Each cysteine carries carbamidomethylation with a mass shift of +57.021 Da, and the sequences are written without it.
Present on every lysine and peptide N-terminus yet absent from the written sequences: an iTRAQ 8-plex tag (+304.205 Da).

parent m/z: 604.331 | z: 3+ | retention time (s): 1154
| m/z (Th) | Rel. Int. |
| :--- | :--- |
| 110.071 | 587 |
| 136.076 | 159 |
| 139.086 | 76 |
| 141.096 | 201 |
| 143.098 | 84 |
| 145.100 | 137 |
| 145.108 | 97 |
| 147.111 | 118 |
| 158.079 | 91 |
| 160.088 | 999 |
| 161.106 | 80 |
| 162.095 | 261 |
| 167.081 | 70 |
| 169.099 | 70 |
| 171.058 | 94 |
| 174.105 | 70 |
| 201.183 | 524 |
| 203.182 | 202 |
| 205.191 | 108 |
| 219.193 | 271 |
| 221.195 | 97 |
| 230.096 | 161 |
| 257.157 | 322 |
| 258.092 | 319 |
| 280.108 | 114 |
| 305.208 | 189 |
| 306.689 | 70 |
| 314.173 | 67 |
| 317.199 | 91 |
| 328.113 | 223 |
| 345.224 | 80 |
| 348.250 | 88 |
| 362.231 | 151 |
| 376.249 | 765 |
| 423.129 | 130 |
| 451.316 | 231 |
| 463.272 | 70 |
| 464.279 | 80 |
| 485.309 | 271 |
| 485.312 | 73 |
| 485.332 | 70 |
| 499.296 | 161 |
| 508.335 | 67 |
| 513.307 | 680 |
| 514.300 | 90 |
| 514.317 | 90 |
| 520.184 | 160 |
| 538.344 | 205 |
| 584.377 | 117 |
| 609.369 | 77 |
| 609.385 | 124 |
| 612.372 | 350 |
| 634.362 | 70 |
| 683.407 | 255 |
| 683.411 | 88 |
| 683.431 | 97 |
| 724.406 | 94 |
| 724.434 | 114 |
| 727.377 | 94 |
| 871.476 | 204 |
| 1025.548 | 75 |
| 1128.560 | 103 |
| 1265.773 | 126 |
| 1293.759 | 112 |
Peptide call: AHVAPCFDASK - 99%
Modified residues: only the fixed ones; Chemical formula: C66[13C]14H127N21[15N]2O22S; Monoisotopic mass: 1809.9657 Da; Bonds covered: 9 of 10; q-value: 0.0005; Protein: Filamin-A (Flna, Q8BTM8); Taxon: Mus musculus; Order not shown by the fragments: P5-C6
Annotated peaks: 110.071: imm H | 257.157: b2 2+ | 306.689: b3 2+ | 348.250: a1 | 376.249: b1 | 423.129: int CFD | 451.316: y1 | 485.312: a2 | 513.307: b2 | 520.184: int PCFD | 538.344: y2 | 584.377: a3 | 609.385: y3 | 612.372: b3 | 683.411: b4 | 724.406: y4 | 871.476: y5 | 1128.560: y7

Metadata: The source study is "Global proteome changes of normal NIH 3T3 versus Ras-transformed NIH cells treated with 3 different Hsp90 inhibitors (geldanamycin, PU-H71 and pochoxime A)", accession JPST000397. The sample analysed here came from Mus musculus. The sample: material: cultured fibroblast cells; time: 24 h treatment; medium: DMEM with 10% fetal bovine serum; mixed in run: normal NIH-3T3 and Ras-transformed NIH-3T3 cells treated with vehicle (DMSO), geldanamycin, PU-H71 or pochoxime A. Protease used: trypsin. Data were collected on TripleTOF 5600.